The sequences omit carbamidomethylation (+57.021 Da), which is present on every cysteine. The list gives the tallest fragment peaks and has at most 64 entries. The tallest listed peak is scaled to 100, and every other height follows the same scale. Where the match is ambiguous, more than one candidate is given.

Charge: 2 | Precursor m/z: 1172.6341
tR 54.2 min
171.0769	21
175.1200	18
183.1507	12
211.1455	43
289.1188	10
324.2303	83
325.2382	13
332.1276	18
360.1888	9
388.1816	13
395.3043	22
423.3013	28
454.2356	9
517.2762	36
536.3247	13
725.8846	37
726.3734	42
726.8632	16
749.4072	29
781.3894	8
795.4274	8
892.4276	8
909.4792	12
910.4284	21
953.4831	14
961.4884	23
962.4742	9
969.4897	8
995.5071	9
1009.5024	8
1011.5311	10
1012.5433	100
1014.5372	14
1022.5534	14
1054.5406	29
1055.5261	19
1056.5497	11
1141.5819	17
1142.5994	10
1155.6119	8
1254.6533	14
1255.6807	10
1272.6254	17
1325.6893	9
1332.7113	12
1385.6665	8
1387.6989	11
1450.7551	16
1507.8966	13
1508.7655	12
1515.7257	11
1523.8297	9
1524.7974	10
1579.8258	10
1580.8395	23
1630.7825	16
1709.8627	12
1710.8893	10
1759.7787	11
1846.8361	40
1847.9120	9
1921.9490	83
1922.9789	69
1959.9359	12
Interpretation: PLLVPDEGPTALEPPTSIPSASR
Reliability: 0.99
Modified residues: none | Molecular formula: C104H170N26O35 | Calculated monoisotopic mass: 2343.2322 Da | Mass error: +9.1 ppm | Matched intensity: 43% | Backbone bonds with an ion: 12 of 22 | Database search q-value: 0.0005 | Source protein: Sickle tail protein homolog (KIAA1217, Q5T5P2) | Location: 1714-1736 | Organism: Homo sapiens | Stretches of unproven order: P1-L2, P5-D6, P9-T10, P14-I18, P19-S22
Peak identities: {"y10": 1012.5433, "y19": 1921.9490, "b3": 324.2303, "b2": 211.1455, "y5": 517.2762, "b4": 423.3013, "y19++": 961.4884, "y16": 1580.8395, "a4": 395.3043, "y1": 175.1200, "y11": 1141.5819, "y12": 1254.6533, "b13": 1332.7113, "a2": 183.1507, "y17": 1709.8627, "y15": 1523.8297, "y10-NH3": 995.5071, "y13": 1325.6893}

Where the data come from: Sample species: Homo sapiens. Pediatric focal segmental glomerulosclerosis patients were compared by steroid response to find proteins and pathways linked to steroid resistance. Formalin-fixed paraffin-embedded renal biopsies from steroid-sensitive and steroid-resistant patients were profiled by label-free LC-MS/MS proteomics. Recorded for this sample: material: kidney biopsy, formalin-fixed paraffin-embedded; clinical group: focal segmental glomerulosclerosis (children). The proteins underwent trypsin digestion. Instrument: Q Exactive HF (fragmentation by HCD).